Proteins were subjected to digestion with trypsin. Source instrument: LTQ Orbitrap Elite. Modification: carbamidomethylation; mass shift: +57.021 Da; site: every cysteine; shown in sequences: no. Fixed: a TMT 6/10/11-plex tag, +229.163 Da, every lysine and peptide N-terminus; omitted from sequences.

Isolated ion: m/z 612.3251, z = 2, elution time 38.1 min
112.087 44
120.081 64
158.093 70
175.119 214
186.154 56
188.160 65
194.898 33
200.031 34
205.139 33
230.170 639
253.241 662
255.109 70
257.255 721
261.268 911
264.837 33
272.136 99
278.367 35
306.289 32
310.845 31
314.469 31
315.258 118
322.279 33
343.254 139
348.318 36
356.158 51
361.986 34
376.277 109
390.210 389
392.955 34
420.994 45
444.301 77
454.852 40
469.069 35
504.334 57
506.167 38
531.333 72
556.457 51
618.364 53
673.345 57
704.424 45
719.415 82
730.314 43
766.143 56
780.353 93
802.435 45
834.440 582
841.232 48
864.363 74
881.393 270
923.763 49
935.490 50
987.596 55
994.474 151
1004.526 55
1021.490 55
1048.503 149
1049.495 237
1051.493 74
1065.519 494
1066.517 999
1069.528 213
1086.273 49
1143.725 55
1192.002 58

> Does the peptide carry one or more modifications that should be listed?
No.

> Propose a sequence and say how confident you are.
ITSSTDTNR 99%

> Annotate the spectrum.
112.087 imm(R-NH3), 158.093 y1-NH3, 175.119 y1, 230.170 intact tag, 272.136 y2-NH3, 315.258 a1, 343.254 b1, 390.210 y3, 444.301 b2, 531.333 b3, 618.364 b4, 719.415 b5, 780.353 y7, 834.440 b6, 864.363 y8-NH3, 881.393 y8, 935.490 b7